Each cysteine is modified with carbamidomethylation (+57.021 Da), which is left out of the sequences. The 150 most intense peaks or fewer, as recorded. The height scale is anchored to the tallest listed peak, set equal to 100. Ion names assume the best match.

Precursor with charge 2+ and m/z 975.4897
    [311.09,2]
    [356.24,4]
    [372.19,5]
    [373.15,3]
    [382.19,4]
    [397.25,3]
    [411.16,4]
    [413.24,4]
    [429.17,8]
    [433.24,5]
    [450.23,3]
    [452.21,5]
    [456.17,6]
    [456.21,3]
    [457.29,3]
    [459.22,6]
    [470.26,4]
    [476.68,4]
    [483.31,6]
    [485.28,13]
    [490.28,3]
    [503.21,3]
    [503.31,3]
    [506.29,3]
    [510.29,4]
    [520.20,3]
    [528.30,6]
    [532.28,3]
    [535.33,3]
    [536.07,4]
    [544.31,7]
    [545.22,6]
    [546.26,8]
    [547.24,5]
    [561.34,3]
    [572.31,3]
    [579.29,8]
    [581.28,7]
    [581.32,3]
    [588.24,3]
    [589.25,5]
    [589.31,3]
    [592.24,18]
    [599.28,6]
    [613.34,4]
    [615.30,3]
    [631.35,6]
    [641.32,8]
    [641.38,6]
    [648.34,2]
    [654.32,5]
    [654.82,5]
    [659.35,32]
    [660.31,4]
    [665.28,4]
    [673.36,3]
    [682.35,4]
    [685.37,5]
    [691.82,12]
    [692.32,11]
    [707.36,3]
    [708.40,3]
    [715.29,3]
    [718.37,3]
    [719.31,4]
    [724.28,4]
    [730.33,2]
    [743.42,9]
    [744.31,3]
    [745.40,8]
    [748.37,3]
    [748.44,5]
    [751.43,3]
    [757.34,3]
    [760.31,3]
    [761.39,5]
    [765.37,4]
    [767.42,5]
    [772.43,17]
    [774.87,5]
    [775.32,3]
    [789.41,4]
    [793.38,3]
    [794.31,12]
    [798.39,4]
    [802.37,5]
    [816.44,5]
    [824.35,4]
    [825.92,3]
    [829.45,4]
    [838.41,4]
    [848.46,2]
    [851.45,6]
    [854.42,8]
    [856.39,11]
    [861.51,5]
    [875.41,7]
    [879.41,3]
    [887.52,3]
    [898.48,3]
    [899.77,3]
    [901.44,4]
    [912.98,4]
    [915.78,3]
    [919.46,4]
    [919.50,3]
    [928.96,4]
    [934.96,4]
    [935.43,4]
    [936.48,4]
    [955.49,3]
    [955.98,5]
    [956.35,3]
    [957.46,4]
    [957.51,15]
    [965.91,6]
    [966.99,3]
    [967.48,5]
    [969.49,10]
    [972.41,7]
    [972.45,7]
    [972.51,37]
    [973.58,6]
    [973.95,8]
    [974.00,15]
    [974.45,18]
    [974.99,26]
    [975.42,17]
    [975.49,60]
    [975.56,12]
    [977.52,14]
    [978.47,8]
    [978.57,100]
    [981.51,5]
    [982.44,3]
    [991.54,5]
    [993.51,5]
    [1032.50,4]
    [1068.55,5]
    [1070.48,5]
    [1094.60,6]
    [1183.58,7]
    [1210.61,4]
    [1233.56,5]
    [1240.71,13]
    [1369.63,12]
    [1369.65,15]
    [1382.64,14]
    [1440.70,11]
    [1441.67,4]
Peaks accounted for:
510.29: b5
579.29: y4
581.32: b6
767.42: b7
825.92: y13++
854.42: y14++
856.39: y6
966.99: p-NH3++
969.49: y7
975.49: p++
981.51: b9
1068.55: y8
1094.60: b10
1183.58: y9
1369.65: y10
1440.70: y11
Sequences that fit:
1) LEGPIAWDVLYNFEQR | fairly high
Modifications: none; Chemical formula: C91H132N22O26; Share of listed intensity explained: 15%; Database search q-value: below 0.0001

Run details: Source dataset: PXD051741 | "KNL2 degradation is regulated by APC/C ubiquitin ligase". Sample species: Arabidopsis thaliana. Protease for the digest: trypsin. Instrument = maXis.